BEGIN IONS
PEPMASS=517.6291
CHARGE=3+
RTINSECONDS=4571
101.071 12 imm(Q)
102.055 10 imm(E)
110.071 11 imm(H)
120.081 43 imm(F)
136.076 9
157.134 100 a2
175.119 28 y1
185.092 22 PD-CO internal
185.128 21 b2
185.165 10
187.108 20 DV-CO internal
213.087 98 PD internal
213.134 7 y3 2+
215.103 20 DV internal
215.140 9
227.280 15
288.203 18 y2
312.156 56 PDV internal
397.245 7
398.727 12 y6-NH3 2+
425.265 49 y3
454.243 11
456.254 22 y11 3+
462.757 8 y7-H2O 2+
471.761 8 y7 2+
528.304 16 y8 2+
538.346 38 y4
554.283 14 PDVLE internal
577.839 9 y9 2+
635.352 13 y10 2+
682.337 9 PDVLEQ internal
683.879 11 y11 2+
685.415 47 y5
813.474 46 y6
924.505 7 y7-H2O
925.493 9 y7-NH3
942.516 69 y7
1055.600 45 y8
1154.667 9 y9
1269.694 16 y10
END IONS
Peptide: ALPDVLEQFIHLR, probability 99%
Chemical formula: C72H115N19O19
Calculated mass: 1549.8617 Da
Error: +2.5 ppm
Explained intensity: 94%
Bond coverage: 11 of 12
Specificity: one end was not made by the enzyme
Order taken from the database: A1-L2

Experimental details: Proteins were cut into peptides with trypsin. Dissociation method: HCD.